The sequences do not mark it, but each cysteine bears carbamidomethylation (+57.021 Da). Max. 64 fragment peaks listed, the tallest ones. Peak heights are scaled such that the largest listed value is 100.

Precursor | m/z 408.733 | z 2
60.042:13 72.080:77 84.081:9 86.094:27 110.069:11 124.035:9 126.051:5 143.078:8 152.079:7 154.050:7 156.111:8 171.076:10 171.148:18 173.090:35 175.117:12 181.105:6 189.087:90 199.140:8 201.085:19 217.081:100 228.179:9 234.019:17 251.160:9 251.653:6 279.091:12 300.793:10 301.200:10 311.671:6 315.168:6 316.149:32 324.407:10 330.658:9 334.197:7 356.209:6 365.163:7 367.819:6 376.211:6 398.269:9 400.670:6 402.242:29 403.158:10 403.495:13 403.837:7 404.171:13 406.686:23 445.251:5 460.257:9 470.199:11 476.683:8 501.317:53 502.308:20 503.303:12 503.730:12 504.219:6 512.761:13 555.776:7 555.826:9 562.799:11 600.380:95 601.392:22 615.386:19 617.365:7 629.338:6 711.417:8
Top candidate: SEVVNLR (medium, 75%)
Precursor neutral mass: 815.451 Da
Ions assigned:
60.042 13 ?
72.080 77 immonium V
84.081 9 ?
86.094 27 immonium L/I
110.069 11 ?
124.035 9 ?
126.051 5 ?
143.078 8 ?
152.079 7 ?
154.050 7 ?
156.111 8 ?
171.076 10 ?
171.148 18 ?
173.090 35 ?
175.117 12 y1
181.105 6 ?
189.087 90 a2
199.140 8 ?
201.085 19 ?
217.081 100 b2
228.179 9 ?
234.019 17 ?
251.160 9 y4 2+
251.653 6 ?
279.091 12 ?
300.793 10 ?
301.200 10 ?
311.671 6 ?
315.168 6 ?
316.149 32 b3
324.407 10 ?
330.658 9 ?
334.197 7 ?
356.209 6 y6-H2O 2+
365.163 7 ?
367.819 6 ?
376.211 6 ?
398.269 9 ?
400.670 6 ?
402.242 29 y3
403.158 10 ?
403.495 13 ?
403.837 7 ?
404.171 13 ?
406.686 23 ?
445.251 5 ?
460.257 9 ?
470.199 11 ?
476.683 8 ?
501.317 53 y4
502.308 20 ?
503.303 12 ?
503.730 12 ?
504.219 6 ?
512.761 13 ?
555.776 7 ?
555.826 9 ?
562.799 11 ?
600.380 95 y5
601.392 22 ?
615.386 19 ?
617.365 7 ?
629.338 6 ?
711.417 8 y6-H2O

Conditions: In terms of species, the sample is from Haloferax mediterranei ATCC 33500. Conditions of this sample: strain: R-4 (ATCC 33500); material: membrane fraction (detergent micelles); genotype: wild type; treatment: anaerobic with 50 mM nitrate (denitrifying); time: 6 days anaerobic incubation; medium: 20% salt water with 0.5% yeast extract; extract: Triton X-100 solubilised membrane proteins; method: reversed-phase peptide LC, positive ESI QTOF, Auto MS/MS. Cleavage enzyme: trypsin. Fragmentation method: CID.